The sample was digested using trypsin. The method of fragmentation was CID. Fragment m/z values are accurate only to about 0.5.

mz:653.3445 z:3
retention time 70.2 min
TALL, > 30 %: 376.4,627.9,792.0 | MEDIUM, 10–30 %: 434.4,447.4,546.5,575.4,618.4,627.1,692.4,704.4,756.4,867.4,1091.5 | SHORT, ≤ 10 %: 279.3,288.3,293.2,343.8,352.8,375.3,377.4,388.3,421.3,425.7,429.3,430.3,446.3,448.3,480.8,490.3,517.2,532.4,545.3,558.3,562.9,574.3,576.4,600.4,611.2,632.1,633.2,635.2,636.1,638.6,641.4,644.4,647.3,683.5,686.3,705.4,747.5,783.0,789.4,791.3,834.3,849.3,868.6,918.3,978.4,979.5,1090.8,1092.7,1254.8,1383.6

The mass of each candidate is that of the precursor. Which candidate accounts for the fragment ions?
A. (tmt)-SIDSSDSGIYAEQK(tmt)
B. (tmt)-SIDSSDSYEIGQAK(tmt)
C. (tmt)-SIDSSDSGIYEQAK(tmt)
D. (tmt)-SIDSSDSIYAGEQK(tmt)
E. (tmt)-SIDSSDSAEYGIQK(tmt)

(C)

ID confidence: 99%
Labelled peaks:
  792.0 b13++
  376.4 y1
  627.9 b10++
  447.4 y2
  692.4 b11++
  1091.5 b9
  546.5 b9++
  575.4 y3
  434.4 y5++
  756.4 b12++
  867.4 y5
  704.4 y4
  978.4 b8
  632.1 b4
  1092.7 b9 M+1
  647.3 precursor-H2O+++
  683.5 b11-H2O++
  783.0 b13-H2O++
  288.3 y3++
  747.5 b12-H2O++
  448.3 y2 M+1
  377.4 y1 M+1
  480.8 b8-H2O++
  352.8 y4++
  576.4 y3 M+1
  705.4 y4 M+1
  633.2 b4 M+1
  868.6 y5 M+1
  979.5 b8 M+1